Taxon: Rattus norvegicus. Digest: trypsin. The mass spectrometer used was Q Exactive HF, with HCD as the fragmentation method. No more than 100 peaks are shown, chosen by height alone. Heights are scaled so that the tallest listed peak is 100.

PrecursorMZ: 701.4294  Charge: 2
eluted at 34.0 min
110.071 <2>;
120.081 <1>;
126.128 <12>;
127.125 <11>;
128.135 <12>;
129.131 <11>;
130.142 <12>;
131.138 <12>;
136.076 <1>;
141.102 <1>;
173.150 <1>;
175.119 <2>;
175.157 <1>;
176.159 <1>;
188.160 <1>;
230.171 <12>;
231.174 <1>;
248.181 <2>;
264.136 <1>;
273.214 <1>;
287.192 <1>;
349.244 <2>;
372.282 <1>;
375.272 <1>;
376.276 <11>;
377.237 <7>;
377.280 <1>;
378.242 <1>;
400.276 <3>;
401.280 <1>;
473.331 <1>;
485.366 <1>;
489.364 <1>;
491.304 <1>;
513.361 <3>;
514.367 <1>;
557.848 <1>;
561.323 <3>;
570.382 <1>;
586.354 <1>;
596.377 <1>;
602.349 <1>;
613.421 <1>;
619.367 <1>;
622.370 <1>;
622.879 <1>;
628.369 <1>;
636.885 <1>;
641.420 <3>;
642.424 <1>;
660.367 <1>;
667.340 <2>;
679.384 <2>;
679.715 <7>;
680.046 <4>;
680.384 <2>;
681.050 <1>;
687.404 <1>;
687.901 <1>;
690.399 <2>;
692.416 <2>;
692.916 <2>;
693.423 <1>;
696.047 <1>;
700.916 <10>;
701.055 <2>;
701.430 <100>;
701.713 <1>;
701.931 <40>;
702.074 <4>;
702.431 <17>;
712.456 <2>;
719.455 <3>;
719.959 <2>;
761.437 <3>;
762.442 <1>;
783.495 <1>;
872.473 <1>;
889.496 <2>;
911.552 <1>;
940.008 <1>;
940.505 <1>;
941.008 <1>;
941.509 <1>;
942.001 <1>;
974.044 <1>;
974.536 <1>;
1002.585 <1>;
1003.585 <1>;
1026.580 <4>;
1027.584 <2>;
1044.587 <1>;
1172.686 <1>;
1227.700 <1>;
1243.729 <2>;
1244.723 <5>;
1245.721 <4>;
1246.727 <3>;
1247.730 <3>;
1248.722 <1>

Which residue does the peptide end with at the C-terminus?
K = lysine.

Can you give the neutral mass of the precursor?
In daltons, 1400.844, from (m/z − 1.00728) × 2.

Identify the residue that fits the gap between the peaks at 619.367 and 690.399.
Gap: 71.032 | Match: alanine (A) | Residue mass: 71.037

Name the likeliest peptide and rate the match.
[TMT6plex]-GLLQAAQDK[TMT6plex], 99%

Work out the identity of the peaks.
701.430 → parent(2+)
701.931 → parent(2+) 13C
702.431 → parent(2+) 13C2
130.142 → tag reporter
230.171 → whole tag
126.128 → tag reporter
131.138 → tag reporter
128.135 → tag reporter
127.125 → tag reporter
376.276 → y(1)
129.131 → tag reporter
1026.580 → b(8)
400.276 → b(2)
513.361 → b(3)
641.420 → b(4)
761.437 → y(5)
692.916 → parent-17(2+)
690.399 → y(4)
889.496 → y(6)
1027.584 → b(8) 13C
712.456 → b(5)
619.367 → y(3)
1002.585 → y(7)
372.282 → a(2)
783.495 → b(6)
693.423 → parent-17(2+) 13C
491.304 → y(2)
287.192 → b(1)
231.174 → whole tag 13C
911.552 → b(7)
377.280 → y(1) 13C
762.442 → y(5) 13C
872.473 → y(6)-17
642.424 → b(4) 13C
485.366 → a(3)
401.280 → b(2) 13C
514.367 → b(3) 13C
1003.585 → y(7) 13C
613.421 → a(4)

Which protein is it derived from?
Laminin subunit beta-2 (Lamb2, P15800), residues 1743 to 1751.

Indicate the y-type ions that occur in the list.
y1, y2, y3, y4, y5, y6 and y7.

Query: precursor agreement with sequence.
The calculated m/z is 701.4269, so the error is +3.5 ppm.